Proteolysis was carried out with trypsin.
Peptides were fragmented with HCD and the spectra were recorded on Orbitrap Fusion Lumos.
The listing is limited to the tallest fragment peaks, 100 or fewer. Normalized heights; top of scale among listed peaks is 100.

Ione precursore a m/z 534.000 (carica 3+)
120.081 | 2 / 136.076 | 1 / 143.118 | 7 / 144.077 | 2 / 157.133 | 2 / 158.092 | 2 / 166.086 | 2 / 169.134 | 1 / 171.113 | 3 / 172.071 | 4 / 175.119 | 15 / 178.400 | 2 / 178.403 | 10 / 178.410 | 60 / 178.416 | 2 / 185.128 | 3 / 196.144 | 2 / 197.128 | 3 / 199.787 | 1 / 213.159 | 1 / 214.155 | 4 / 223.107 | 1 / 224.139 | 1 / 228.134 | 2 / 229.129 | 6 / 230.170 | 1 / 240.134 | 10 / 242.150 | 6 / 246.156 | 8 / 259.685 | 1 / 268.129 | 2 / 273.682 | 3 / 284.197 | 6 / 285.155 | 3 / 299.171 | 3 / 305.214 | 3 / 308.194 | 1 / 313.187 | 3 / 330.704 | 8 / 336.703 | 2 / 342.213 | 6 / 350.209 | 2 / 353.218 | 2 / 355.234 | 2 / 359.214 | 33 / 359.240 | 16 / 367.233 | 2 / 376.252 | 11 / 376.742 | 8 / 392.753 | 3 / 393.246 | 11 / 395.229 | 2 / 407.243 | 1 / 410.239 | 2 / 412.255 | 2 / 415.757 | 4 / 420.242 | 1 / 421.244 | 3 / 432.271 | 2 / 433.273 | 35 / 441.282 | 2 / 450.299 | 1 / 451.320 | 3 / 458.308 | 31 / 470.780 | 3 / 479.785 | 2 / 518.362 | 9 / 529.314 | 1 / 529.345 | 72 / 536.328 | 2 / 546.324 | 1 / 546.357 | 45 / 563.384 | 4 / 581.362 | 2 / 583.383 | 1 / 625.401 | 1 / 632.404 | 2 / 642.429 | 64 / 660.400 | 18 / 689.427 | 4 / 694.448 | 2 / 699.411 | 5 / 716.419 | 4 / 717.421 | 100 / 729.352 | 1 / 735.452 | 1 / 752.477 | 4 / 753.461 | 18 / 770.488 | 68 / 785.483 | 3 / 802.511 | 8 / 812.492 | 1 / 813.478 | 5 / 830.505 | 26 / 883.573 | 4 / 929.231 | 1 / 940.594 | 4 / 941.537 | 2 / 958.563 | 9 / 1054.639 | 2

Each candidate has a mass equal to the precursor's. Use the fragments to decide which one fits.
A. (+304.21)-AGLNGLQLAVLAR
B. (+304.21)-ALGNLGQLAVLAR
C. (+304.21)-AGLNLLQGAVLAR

A, namely (+304.21)-AGLNGLQLAVLAR. Count of matched b and y ions: 17 for A, 14 for B and 11 for C.

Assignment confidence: 99%
Marked peaks: 143.12 int GL-28 | 144.08 int NG-28 | 157.13 int LA-28 | 158.09 y1-17 | 171.11 int GL | 172.07 int NG | 175.12 y1 | 185.13 int LA | 213.16 int VL | 214.16 int LQ-28 | 228.13 int LN | 229.13 y2-17 | 242.15 int LQ | 246.16 y2 | 284.20 int LAV | 285.16 int GLN | 299.17 int GLQ | 305.21 whole tag | 313.19 int QLA | 342.21 y3-17 | 355.23 int LQL | 359.24 y3 | 376.25 b1 | 412.26 int GLQL | 433.27 b2 | 441.28 y4-17 | 458.31 y4 | 518.36 a3 | 529.35 y5 | 546.36 b3 | 625.40 y6-17 | 632.40 a4 | 642.43 y6 | 660.40 b4 | 689.43 a5 | 699.41 b5-18 | 717.42 b5 | 753.46 y7-17 | 770.49 y7 | 802.51 a6 | 812.49 b6-18 | 813.48 b6-17 | 830.51 b6 | 883.57 y8 | 940.59 y9 | 941.54 b7-17 | 958.56 b7 | 1054.64 y10